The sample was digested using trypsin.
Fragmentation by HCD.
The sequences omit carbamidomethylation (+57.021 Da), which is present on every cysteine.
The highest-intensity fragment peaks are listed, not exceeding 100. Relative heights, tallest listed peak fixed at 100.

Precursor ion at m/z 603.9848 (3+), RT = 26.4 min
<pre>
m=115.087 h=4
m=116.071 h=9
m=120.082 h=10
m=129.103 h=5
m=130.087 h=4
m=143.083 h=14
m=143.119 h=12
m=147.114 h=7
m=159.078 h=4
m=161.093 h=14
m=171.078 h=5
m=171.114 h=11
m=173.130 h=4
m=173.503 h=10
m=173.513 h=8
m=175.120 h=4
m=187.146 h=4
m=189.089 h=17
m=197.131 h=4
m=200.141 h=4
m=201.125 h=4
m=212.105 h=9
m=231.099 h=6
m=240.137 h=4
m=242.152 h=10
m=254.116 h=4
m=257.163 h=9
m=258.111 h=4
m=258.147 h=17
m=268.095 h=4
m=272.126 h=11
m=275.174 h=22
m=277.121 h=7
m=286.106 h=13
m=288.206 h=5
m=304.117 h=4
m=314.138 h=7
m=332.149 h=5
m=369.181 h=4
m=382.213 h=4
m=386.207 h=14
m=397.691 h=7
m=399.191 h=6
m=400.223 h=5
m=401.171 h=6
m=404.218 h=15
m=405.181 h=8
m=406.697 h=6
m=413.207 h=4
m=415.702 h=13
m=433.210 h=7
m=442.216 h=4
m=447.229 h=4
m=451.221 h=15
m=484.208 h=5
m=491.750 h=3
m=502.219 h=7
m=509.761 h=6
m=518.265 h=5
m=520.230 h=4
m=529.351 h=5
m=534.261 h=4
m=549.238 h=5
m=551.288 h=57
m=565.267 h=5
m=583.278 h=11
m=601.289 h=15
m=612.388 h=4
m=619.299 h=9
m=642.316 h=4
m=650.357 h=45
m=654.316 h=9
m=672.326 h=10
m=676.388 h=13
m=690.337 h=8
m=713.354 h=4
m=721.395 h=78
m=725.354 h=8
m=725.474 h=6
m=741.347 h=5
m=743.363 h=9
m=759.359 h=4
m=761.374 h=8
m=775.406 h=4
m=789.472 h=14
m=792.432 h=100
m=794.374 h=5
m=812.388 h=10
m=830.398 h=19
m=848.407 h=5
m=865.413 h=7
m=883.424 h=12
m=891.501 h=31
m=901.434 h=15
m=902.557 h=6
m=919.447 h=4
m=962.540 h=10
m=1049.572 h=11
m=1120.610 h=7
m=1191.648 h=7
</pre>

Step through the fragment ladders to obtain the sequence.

For precursor m/z 603.9848 and charge 3+: neutral mass 1808.933 Da.

y series, reading in from the C-terminus, initial value water plus a proton (19.018):
y1 147.114: +128.096 = K
y2 275.174: +128.060 = Q
y3 404.218: +129.044 = E
y4 551.288: +147.070 = F
y5 650.357: +99.069 = V
y6 721.395: +71.038 = A
y7 792.432: +71.037 = A
y8 891.501: +99.069 = V
y9 962.540: +71.039 = A
y10 1049.572: +87.032 = S
y11 1120.610: +71.038 = A
y12 1191.648: +71.038 = A
The whole peptide (MH+) lies 618.29 above the last y ion, matching a gap (residues unknown)

Here is the b series, read from the N-terminus and starting from a proton (1.007):
b2 189.089: +188.082 = a gap consistent with G + M, or S + T
b? 520.230: +331.141 = a gap (residues unknown)
b? 619.299: +99.069 = V
b? 690.337: +71.038 = A
b? 761.374: +71.037 = A
b? 848.407: +87.033 = S
b? 919.447: +71.040 = A

That gives [188.082][331.141]VAASAVAAVFEQK; these steps do not settle the rest.

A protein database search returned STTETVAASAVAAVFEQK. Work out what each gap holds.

ST weighs 188.080, for the gap of 188.082.
TET weighs 331.138, for the gap of 331.141.
The peptide's calculated mass is 1808.916 Da.

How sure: 0.99
Marked peaks:
- 147.114: y1
- 275.174: y2
- 404.218: y3
- 551.288: y4
- 650.357: y5
- 721.395: y6
- 792.432: y7
- 891.501: y8
- 962.540: y9
- 1049.572: y10
- 1120.610: y11
- 1191.648: y12
- 189.089: b2
- 520.230: b5
- 619.299: b6
- 690.337: b7
- 761.374: b8
- 848.407: b9
- 919.447: b10
- 129.103: y1-H2O
- 130.087: y1-NH3
- 257.163: y2-H2O
- 258.147: y2-NH3
- 386.207: y3-H2O
- 534.261: y4-NH3
- 775.406: y7-NH3
- 171.078: b2-H2O
- 272.126: b3-H2O
- 401.171: b4-H2O
- 502.219: b5-H2O
- 601.289: b6-H2O
- 672.326: b7-H2O
- 743.363: b8-H2O
- 830.398: b9-H2O
- 901.434: b10-H2O
- 161.093: a2
- 115.087: int AA-CO
- 143.083: int AA
- 143.119: int VA-CO
- 159.078: int AS
- 171.114: int VA
- 173.130: int TV-CO
- 201.125: int TV
- 231.099: int TE
- 242.152: int VAA
- 258.111: int EQ
- 277.121: int FE
- 314.138: int TTE-H2O
- 332.149: int TTE
- 405.181: int FEQ
- 447.229: int AVFE
- 120.082: immonium F